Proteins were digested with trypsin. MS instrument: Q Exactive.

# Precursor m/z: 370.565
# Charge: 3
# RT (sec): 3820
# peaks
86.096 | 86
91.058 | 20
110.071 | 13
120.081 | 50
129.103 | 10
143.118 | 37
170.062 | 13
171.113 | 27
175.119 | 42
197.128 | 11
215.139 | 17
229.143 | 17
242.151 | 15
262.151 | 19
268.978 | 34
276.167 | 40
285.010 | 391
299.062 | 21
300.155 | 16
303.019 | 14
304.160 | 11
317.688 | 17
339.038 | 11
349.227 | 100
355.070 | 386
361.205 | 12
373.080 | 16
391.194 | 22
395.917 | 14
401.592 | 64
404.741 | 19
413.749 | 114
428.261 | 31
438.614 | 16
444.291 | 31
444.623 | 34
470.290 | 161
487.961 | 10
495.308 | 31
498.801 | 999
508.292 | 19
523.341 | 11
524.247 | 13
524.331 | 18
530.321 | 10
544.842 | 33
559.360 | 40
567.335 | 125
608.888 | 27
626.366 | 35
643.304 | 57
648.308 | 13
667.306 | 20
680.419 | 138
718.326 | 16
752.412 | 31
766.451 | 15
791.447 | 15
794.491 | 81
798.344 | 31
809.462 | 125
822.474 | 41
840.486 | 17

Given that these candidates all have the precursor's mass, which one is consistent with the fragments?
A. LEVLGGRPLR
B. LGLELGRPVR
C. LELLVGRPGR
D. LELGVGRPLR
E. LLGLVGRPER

B

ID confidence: 0.99
Explained peaks: 498.801 y9++ | 470.290 y8++ | 680.419 y6-NH3 | 567.335 y5-NH3 | 809.462 y7-NH3 | 413.749 y7++ | 349.227 y6++ | 86.096 imm L/I | 175.119 y1 | 276.167 y7+++ | 143.118 a2 | 171.113 b2 | 404.741 y7-H2O++ | 300.155 internal-GLE | 197.128 internal-PV